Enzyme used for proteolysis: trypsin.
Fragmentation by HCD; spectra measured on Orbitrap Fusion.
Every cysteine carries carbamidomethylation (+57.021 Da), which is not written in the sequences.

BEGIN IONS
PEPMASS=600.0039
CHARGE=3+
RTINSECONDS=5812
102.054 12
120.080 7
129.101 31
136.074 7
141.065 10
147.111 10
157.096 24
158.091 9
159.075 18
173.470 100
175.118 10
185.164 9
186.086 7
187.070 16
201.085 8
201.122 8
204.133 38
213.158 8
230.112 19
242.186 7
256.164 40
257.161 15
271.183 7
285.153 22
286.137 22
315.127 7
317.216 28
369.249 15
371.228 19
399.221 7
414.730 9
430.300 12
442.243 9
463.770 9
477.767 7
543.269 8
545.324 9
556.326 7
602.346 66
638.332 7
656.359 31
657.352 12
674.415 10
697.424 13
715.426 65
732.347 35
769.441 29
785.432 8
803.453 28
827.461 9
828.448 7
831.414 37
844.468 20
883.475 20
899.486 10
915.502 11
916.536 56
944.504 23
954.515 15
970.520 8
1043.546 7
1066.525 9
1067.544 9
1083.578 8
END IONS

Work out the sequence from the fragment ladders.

Precursor m/z 600.0039 at 3+ works out to 1796.990 Da neutral mass.

The y ladder begins at 19.018 (water plus a proton) and is read from the C-terminus:
y1 147.111: +128.093 = K
y2 204.133: +57.022 = G
y3 317.216: +113.083 = L/I
y4 430.300: +113.084 = L/I
y5 545.324: +115.024 = D
y6 602.346: +57.022 = G
y7 715.426: +113.080 = L/I
y8 844.468: +129.042 = E
y9 915.502: +71.034 = A
Gap from the last y ion to MH+: 882.50 = residues not identified by this step

b ladder, read from the N-terminal end, beginning with a proton (1.007):
b(n) 187.070: +186.063 = a gap, perhaps W, or A + D, or E + G
b(n) 543.269: +356.199 = residues not identified by this step
b(n) 656.359: +113.090 = L/I
b(n) 769.441: +113.082 = L/I
b(n) 883.475: +114.034 = N
b(n) 954.515: +71.040 = A
b(n) 1083.578: +129.063 = E

Putting the steps together: [186.063 Da][356.199 Da]LLNAELGDLLGK. This is not a full sequence. L = Leu or Ile.

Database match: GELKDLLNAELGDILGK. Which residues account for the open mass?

186.063: GE, 186.064 by calculation
356.199: LKD, 356.206 by calculation
Peptide mass: 1796.988 Da (calculated).

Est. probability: 0.99
Assigned peaks: [(602.346, "y6"), (715.426, "y7"), (204.133, "y2"), (129.101, "y1-18"), (656.359, "b6"), (769.441, "b7"), (317.216, "y3"), (286.137, "int. LGD"), (844.468, "y8"), (883.475, "b8"), (371.228, "int. ELK"), (159.075, "a2"), (187.070, "b2"), (954.515, "b9"), (697.424, "y7-18"), (430.300, "y4"), (102.054, "Imm-E"), (915.502, "y9"), (147.111, "y1"), (545.324, "y5"), (442.243, "b8^2"), (1066.525, "b10-17"), (1083.578, "b10"), (543.269, "b5"), (315.127, "int. NAE"), (399.221, "int. LGDI"), (477.767, "b9^2")]